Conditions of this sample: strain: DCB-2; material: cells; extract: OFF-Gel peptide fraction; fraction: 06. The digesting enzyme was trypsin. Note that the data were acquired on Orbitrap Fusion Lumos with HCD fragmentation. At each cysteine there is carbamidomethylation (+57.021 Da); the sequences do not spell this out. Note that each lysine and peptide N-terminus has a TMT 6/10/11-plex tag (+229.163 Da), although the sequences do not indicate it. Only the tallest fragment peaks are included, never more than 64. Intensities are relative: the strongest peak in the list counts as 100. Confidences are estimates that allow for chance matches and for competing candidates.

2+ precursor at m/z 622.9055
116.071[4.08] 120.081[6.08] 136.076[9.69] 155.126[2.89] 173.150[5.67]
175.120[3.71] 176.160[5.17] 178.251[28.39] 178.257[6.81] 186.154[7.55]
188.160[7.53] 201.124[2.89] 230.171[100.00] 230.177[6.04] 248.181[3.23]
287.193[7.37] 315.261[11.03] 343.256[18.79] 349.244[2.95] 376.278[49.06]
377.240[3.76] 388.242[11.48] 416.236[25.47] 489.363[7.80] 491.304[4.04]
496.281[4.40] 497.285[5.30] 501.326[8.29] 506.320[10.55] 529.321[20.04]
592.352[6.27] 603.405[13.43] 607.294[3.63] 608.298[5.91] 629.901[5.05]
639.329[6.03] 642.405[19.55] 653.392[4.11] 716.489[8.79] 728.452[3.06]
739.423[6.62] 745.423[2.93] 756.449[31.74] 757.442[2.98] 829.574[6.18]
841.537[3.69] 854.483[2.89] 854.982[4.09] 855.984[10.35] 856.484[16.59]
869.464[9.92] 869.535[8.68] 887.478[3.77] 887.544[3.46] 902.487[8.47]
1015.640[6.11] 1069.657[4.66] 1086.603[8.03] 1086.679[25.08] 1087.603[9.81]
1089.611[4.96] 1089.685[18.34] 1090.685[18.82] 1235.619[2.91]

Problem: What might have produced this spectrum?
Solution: GELLNIK (99%)

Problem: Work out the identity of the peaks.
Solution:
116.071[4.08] [unknown] 120.081[6.08] [unknown] 136.076[9.69] [unknown] 155.126[2.89] [unknown] 173.150[5.67] [unknown]
175.120[3.71] [unknown] 176.160[5.17] [unknown] 178.251[28.39] [unknown] 178.257[6.81] [unknown] 186.154[7.55] [unknown]
188.160[7.53] [unknown] 201.124[2.89] [unknown] 230.171[100.00] [whole tag] 230.177[6.04] [unknown] 248.181[3.23] [unknown]
287.193[7.37] [b1] 315.261[11.03] [unknown] 343.256[18.79] [unknown] 349.244[2.95] [unknown] 376.278[49.06] [y1]
377.240[3.76] [unknown] 388.242[11.48] [a2] 416.236[25.47] [b2] 489.363[7.80] [y2] 491.304[4.04] [unknown]
496.281[4.40] [unknown] 497.285[5.30] [unknown] 501.326[8.29] [a3] 506.320[10.55] [unknown] 529.321[20.04] [b3]
592.352[6.27] [unknown] 603.405[13.43] [y3] 607.294[3.63] [unknown] 608.298[5.91] [unknown] 629.901[5.05] [unknown]
639.329[6.03] [unknown] 642.405[19.55] [b4] 653.392[4.11] [unknown] 716.489[8.79] [y4] 728.452[3.06] [a5]
739.423[6.62] [b5-NH3] 745.423[2.93] [unknown] 756.449[31.74] [b5] 757.442[2.98] [unknown] 829.574[6.18] [y5]
841.537[3.69] [a6] 854.483[2.89] [unknown] 854.982[4.09] [unknown] 855.984[10.35] [unknown] 856.484[16.59] [unknown]
869.464[9.92] [unknown] 869.535[8.68] [b6] 887.478[3.77] [unknown] 887.544[3.46] [unknown] 902.487[8.47] [unknown]
1015.640[6.11] [unknown] 1069.657[4.66] [unknown] 1086.603[8.03] [unknown] 1086.679[25.08] [unknown] 1087.603[9.81] [unknown]
1089.611[4.96] [unknown] 1089.685[18.34] [unknown] 1090.685[18.82] [unknown] 1235.619[2.91] [unknown]

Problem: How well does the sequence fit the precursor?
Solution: Theoretical m/z = 622.9026, thus error = +4.7 ppm.

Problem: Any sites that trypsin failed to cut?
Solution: The peptide contains none.